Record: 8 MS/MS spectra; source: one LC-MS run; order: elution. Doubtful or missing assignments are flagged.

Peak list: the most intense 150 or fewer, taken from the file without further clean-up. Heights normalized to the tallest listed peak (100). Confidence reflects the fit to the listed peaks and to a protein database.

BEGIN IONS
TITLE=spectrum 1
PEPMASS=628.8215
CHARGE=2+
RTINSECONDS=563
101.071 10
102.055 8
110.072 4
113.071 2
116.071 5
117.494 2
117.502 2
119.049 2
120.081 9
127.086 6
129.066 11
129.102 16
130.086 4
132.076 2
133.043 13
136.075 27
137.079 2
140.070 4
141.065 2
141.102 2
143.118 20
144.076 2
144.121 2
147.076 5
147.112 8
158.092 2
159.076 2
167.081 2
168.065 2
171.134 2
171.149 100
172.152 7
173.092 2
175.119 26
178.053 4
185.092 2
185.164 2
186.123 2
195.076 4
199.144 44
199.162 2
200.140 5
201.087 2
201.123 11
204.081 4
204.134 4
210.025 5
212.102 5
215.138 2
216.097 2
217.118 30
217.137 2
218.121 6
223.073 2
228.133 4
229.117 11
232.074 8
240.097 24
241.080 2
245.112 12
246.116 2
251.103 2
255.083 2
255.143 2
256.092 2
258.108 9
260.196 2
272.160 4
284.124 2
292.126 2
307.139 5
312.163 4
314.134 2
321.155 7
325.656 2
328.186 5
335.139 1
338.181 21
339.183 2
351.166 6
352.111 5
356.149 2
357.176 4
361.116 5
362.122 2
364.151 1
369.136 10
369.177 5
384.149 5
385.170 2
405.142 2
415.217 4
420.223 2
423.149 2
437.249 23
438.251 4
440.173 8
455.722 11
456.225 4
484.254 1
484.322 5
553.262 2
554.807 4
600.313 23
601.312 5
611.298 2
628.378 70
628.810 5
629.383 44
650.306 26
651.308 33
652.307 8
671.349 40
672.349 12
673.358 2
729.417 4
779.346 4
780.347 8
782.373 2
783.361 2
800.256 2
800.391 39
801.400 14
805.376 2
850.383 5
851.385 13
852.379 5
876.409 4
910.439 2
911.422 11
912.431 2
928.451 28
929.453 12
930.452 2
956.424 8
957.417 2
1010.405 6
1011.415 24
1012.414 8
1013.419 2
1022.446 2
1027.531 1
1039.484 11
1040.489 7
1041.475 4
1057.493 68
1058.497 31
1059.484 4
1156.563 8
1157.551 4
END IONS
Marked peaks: 175.119 y1 | 338.181 y2 | 437.249 y3 | 600.313 y4 | 671.349 y5 | 800.391 y6 | 928.451 y7 | 1057.493 y8 | 1156.563 y9 | 199.144 b2 | 328.186 b3 | 158.092 y1-NH3 | 321.155 y2-NH3 | 420.223 y3-NH3 | 783.361 y6-NH3 | 910.439 y7-H2O | 911.422 y7-NH3 | 455.722 y7-H2O^2 | 1039.484 y8-H2O | 171.149 a2 | 173.092 internal-EA-CO | 201.087 internal-EA | 201.123 internal-VE-CO | 229.117 internal-VE | 240.097 internal-EQ-H2O | 258.108 internal-EQ | 357.176 internal-VEQ | 364.151 internal-EAY | 101.071 imm. Q | 102.055 imm. E | 136.075 imm. Y | 137.079 imm. Y+i | 172.152 a2+i | 339.183 y2+i | 438.251 y3+i | 456.225 y7-H2O^2+i | 601.312 y4+i | 672.349 y5+i | 673.358 y5+2i | 801.400 y6+i | 912.431 y7-NH3+i | 929.453 y7+i | 930.452 y7+2i | 1040.489 y8-H2O+i | 1058.497 y8+i
First choice: VVEQEAYVYR picked at isotope +1
Probability correct: 99%

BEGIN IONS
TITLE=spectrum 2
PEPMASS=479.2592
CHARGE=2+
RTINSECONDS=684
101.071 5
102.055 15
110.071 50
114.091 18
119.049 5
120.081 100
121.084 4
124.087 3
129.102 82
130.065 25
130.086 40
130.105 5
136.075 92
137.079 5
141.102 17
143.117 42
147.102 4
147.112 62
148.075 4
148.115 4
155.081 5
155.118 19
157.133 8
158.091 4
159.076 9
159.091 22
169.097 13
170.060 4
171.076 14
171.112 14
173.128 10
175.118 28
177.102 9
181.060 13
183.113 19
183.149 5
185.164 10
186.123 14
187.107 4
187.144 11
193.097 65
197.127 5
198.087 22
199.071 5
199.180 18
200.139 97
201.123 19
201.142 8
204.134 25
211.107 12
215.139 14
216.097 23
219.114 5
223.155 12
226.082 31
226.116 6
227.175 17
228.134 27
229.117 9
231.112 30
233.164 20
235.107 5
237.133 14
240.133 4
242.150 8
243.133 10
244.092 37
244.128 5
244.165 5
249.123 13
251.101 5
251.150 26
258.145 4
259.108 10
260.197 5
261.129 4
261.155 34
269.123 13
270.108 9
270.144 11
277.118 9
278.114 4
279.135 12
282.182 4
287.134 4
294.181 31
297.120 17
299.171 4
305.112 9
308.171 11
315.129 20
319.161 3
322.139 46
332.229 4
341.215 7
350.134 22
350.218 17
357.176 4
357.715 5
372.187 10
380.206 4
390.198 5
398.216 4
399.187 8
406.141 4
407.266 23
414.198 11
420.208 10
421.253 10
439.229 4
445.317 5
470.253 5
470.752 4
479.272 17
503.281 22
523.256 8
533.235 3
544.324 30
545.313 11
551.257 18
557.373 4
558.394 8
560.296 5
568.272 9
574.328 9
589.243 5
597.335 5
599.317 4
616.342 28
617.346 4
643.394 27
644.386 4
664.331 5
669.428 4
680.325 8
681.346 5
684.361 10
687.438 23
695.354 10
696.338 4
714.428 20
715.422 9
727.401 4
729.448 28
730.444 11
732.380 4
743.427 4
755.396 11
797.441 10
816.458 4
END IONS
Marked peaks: 147.112 y1 | 294.181 y2 | 407.266 y3 | 544.324 y4 | 643.394 y5 | 714.428 y6 | 357.715 y6^2 | 244.092 b2 | 315.129 b3 | 414.198 b4 | 551.257 b5 | 129.102 y1-H2O | 130.086 y1-NH3 | 226.082 b2-H2O | 297.120 b3-H2O | 216.097 a2 | 287.134 a3 | 470.253 precursor-H2O^2 | 308.171 internal-AVH | 350.218 internal-VHL | 398.216 internal-HLF | 421.253 internal-AVHL | 110.071 imm. H | 120.081 imm. F | 121.084 imm. F+i | 130.105 y1-H2O+i | 148.115 y1+i | 470.752 precursor-H2O^2+i
First choice: [+27.9949]-NTAVHLFK
Probability correct: 80%
Alternative assignments: NT[+27.9949]AVHLFK (10%); other (10%)

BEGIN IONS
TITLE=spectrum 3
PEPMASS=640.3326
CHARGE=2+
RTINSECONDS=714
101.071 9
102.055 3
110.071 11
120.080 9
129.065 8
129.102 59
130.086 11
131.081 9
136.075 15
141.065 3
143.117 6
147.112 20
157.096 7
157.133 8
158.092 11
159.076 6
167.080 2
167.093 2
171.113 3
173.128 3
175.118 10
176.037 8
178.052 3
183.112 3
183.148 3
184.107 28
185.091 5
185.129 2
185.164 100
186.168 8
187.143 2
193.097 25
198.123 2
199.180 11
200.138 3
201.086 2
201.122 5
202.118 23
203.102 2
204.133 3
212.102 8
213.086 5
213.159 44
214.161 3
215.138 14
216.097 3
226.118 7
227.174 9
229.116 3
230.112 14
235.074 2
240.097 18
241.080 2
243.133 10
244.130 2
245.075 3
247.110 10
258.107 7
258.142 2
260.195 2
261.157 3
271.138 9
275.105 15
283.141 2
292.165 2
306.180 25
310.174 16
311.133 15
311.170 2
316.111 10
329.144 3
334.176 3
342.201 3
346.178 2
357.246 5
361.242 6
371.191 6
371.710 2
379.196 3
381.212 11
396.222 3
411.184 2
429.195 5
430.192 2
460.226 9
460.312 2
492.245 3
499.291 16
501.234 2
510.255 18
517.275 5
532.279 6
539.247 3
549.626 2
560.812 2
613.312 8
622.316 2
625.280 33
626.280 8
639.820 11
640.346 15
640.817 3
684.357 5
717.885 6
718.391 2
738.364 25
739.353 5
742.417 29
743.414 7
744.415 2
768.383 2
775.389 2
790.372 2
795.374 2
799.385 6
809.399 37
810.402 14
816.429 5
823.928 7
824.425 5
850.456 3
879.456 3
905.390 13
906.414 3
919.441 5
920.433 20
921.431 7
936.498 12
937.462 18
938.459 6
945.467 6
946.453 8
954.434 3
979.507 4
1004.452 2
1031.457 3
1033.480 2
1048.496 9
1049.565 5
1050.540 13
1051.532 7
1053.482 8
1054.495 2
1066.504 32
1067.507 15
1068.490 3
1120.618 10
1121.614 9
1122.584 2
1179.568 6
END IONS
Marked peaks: 147.112 y1 | 310.174 y2 | 381.212 y3 | 510.255 y4 | 625.280 y5 | 738.364 y6 | 809.399 y7 | 937.462 y8 | 1066.504 y9 | 213.159 b2 | 342.201 b3 | 129.102 y1-H2O | 130.086 y1-NH3 | 292.165 y2-H2O | 492.245 y4-H2O | 919.441 y8-H2O | 920.433 y8-NH3 | 460.226 y8-H2O^2 | 1048.496 y9-H2O | 185.164 a2 | 311.133 internal-EQA-H2O | 316.111 internal-DEA | 329.144 internal-EQA | 371.191 internal-LEQ | 429.195 internal-AIDE | 101.071 imm. Q | 102.055 imm. E | 136.075 imm. Y | 186.168 a2+i | 214.161 b2+i | 626.280 y5+i | 810.402 y7+i | 921.431 y8-NH3+i | 938.459 y8+i | 1067.507 y9+i
First choice: VLEQAIDEAYK picked at isotope +1
Probability correct: 99%

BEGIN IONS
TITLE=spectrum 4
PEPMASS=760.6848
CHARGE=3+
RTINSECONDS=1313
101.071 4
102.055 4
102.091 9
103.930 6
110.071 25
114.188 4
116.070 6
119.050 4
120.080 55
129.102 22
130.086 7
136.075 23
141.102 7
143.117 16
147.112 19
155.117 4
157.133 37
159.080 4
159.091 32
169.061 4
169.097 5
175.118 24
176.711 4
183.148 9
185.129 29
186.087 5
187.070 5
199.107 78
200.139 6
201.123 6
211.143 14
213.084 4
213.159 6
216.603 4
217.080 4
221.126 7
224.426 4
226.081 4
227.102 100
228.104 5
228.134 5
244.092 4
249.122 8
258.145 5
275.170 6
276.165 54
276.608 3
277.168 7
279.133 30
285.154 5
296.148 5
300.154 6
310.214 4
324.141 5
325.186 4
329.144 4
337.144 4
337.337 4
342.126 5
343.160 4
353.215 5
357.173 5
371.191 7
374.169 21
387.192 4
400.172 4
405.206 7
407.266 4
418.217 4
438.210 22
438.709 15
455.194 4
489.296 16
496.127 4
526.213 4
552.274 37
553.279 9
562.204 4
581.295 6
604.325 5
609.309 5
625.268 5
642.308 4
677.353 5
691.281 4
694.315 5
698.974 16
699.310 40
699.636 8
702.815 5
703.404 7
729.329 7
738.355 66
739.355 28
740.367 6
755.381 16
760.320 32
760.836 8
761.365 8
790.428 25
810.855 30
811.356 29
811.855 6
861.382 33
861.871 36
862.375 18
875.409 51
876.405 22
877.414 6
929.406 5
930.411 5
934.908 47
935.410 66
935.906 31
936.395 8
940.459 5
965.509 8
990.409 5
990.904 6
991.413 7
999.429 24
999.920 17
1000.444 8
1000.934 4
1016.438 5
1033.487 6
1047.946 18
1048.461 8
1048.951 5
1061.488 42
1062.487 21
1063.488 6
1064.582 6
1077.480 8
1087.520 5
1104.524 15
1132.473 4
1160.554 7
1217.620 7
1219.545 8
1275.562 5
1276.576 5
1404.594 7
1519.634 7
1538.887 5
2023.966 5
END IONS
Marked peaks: 175.118 y1 | 276.165 y2 | 405.206 y3 | 552.274 y4 | 738.355 y5 | 438.210 y6^2 | 1061.488 y7 | 1160.554 y8 | 702.815 y10^2 | 1519.634 y11 | 810.855 y12^2 | 861.382 y13^2 | 934.908 y14^2 | 999.429 y15^2 | 1047.946 y16^2 | 698.974 y16^3 | 185.129 b2 | 875.409 b8 | 387.192 y3-H2O | 157.133 a2 | 141.102 internal-AP-CO | 169.097 internal-AP | 199.107 internal-PE-CO | 217.080 internal-TD | 221.126 internal-FT-CO | 227.102 internal-PE | 249.122 internal-FT | 296.148 internal-WH-CO | 324.141 internal-WH | 374.169 internal-PEF | 102.055 imm. E | 110.071 imm. H | 120.080 imm. F | 159.091 imm. W | 228.104 internal-PE+i | 277.168 y2+i | 438.709 y6^2+i | 553.279 y4+i | 699.310 y16^3+i | 739.355 y5+i | 811.356 y12^2+i | 811.855 y12^2+2i | 876.405 b8+i | 877.414 b8+2i | 935.410 y14^2+i | 935.906 y14^2+2i | 1062.487 y7+i | 1063.488 y7+2i
First choice: IAPEFTTDEDVWHWFETR picked at isotope +1
Probability correct: 99%

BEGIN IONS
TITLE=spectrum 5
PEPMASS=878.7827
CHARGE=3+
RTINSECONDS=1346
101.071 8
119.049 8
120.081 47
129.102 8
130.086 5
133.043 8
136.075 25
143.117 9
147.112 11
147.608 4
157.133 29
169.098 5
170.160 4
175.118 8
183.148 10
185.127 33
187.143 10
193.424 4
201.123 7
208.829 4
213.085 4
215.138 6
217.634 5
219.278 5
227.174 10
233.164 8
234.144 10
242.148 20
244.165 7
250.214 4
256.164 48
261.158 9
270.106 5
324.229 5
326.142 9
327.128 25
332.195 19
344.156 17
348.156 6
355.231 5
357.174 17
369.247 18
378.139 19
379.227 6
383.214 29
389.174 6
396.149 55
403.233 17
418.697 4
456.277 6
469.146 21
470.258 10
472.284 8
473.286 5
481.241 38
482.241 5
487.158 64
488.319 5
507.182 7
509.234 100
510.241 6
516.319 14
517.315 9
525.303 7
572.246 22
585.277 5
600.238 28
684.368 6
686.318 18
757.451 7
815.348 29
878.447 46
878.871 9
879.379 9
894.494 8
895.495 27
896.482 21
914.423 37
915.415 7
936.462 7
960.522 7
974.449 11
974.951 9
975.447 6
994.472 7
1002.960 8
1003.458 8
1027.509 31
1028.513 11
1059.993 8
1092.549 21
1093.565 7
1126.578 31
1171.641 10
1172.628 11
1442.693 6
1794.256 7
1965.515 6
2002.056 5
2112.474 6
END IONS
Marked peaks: 175.118 y1 | 383.214 y3 | 585.277 y5 | 686.318 y6 | 815.348 y7 | 914.423 y8 | 1027.509 y9 | 1126.578 y10 | 974.449 y17^2 | 1002.960 y18^2 | 185.127 b2 | 256.164 b3 | 369.247 b4 | 516.319 b5 | 157.133 a2 | 488.319 a5 | 878.447 precursor^3 | 270.106 internal-GPD | 332.195 internal-ALF | 120.081 imm. F | 974.951 y17^2+i | 975.447 y17^2+2i | 1003.458 y18^2+i | 1028.513 y9+i
First choice: AIALFLGPDFM[+15.9949]TDVVIVETSDHAR picked at isotope +1
Probability correct: 99%

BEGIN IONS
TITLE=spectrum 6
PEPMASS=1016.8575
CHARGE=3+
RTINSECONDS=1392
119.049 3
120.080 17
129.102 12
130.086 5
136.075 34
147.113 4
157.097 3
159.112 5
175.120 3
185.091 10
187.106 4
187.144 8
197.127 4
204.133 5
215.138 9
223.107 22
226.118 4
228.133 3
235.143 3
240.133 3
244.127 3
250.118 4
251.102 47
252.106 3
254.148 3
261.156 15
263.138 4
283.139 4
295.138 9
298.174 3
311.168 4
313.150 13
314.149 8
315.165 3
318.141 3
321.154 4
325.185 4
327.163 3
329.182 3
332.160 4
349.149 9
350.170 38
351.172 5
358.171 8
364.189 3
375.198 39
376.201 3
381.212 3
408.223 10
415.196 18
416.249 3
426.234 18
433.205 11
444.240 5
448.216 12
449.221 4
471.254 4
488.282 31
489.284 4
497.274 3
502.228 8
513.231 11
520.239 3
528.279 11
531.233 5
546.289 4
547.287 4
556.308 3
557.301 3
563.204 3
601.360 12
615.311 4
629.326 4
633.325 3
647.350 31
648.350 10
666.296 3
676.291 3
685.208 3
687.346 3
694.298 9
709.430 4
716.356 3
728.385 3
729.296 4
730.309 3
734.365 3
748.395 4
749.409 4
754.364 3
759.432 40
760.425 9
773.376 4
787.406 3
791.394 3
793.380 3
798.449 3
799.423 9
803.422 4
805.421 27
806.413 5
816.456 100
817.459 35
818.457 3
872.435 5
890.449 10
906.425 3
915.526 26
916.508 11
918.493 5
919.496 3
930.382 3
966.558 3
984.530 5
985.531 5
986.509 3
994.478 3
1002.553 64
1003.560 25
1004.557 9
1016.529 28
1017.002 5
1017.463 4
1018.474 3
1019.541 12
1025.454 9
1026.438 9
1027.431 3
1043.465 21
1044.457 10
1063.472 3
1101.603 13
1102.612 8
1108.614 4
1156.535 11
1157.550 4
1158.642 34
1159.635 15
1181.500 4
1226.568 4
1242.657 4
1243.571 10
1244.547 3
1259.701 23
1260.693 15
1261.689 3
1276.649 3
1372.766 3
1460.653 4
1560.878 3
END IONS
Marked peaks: 147.113 y1 | 204.133 y2 | 261.156 y3 | 375.198 y4 | 488.282 y5 | 601.360 y6 | 759.432 y8 | 816.456 y9 | 915.526 y10 | 1002.553 y11 | 1158.642 y13 | 1259.701 y14 | 1372.766 y15 | 251.102 b2 | 350.170 b3 | 513.231 b4 | 930.382 b8 | 1043.465 b9 | 1156.535 b10 | 1243.571 b11 | 129.102 y1-H2O | 130.086 y1-NH3 | 187.106 y2-NH3 | 244.127 y3-NH3 | 358.171 y4-NH3 | 471.254 y5-NH3 | 798.449 y9-H2O | 799.423 y9-NH3 | 1242.657 y14-NH3 | 332.160 b3-H2O | 1025.454 b9-H2O | 1026.438 b9-NH3 | 1226.568 b11-NH3 | 223.107 a2 | 157.097 internal-GV | 185.091 internal-SP | 187.144 internal-TL-CO | 197.127 internal-TL-H2O | 215.138 internal-TL | 228.133 internal-NI | 235.143 internal-YV-CO | 263.138 internal-YV | 298.174 internal-LSP | 315.165 internal-SNI | 329.182 internal-GGTI | 364.189 internal-VYT | 433.205 internal-PSFT | 546.289 internal-PSFTL | 120.080 imm. F | 136.075 imm. Y | 252.106 b2+i | 351.172 b3+i | 376.201 y4+i | 489.284 y5+i | 547.287 internal-PSFTL+i | 817.459 y9+i | 818.457 y9+2i | 1003.560 y11+i | 1004.557 y11+2i
First choice: SYVYTDSNILSPSFTLTGVSVGGTILNGGK picked at isotope +1
Probability correct: 99%

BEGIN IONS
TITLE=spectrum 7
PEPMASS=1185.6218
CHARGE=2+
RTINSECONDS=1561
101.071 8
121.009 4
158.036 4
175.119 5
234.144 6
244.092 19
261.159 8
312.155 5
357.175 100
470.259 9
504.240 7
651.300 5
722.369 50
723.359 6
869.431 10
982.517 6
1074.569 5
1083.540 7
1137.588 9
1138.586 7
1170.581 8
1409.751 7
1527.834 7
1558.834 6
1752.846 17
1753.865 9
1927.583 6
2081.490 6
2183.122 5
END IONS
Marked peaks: 234.144 y2 | 722.369 y6 | 869.431 y7 | 982.517 y8 | 357.175 b3 | 470.259 b4 | 244.092 internal-DQ | 261.159 internal-IF | 504.240 internal-DQIF | 101.071 imm. Q
First choice: IDQIFPESGVLSTLFPDYLSK picked at isotope +1
Probability correct: 90%

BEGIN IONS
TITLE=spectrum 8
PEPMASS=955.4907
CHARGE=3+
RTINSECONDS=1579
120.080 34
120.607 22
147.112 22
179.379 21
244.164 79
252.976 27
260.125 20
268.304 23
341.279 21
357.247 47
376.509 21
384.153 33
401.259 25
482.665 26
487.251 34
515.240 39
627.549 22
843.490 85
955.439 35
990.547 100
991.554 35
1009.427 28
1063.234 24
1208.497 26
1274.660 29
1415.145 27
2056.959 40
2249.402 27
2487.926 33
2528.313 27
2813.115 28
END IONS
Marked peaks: 147.112 y1 | 244.164 y2 | 357.247 y3 | 843.490 y7 | 990.547 y8 | 515.240 b5 | 384.153 b4-H2O | 260.125 a3 | 487.251 a5 | 120.080 imm. F | 991.554 y8+i
First choice: DATNILFVESSSNPNGNIFPFEILPK picked at isotope +1
Probability correct: 60%
Alternative assignments: other (40%)

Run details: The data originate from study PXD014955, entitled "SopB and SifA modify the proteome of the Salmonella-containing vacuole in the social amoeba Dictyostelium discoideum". The study covers Dictyostelium discoideum and Salmonella enterica subsp. enterica serovar Typhimurium str. 14028S. The sample: fraction: gel slice 6. The protease used was trypsin. The spectra come from Q Exactive, and fragmentation was by HCD.